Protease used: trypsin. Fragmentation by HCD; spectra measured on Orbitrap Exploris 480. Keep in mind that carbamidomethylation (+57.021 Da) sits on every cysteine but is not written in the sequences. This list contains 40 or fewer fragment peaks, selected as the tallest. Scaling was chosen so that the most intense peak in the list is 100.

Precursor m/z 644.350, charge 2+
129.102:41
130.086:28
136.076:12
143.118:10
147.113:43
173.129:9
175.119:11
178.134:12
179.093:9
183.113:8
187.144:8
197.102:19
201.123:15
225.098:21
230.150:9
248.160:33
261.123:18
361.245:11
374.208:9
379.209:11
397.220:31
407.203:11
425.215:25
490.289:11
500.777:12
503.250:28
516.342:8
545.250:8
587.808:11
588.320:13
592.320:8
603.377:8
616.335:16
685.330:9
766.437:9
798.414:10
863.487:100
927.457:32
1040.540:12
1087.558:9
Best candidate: LSSHPYIELTK
Match confidence: 0.99
Lower-ranked matches: none
Modifications: none
Formula: C59H94N14O18
Calculated monoisotopic mass: 1286.6871 Da
Backbone bonds with an ion: 10 of 10
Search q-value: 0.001
Observed mass: 1286.685 Da
Cleavage: one end was not made by the enzyme
Residues whose order the peaks leave open: none
Peaks accounted for: y(7) at 863.487; y(1) at 147.113; y(1)-H2O at 129.102; y(2) at 248.160; b(8) at 927.457; a(4) at 397.220; internal PYIE at 503.250; y(1)-NH3 at 130.086; b(4) at 425.215; internal SH at 225.098; internal SH-CO at 197.102; internal PY at 261.123; internal PYIEL at 616.335; b(2) at 201.123; y(8)++ at 500.777; immonium Y at 136.076; b(9) at 1040.540; y(4) at 490.289; y(10)++ at 587.808; y(3) at 361.245; b(4)-H2O at 407.203; b(7) at 798.414; a(2) at 173.129; b(6) at 685.330; internal PYI at 374.208; y(2)-H2O at 230.150; y(6) at 766.437; b(2)-H2O at 183.113; y(5) at 603.377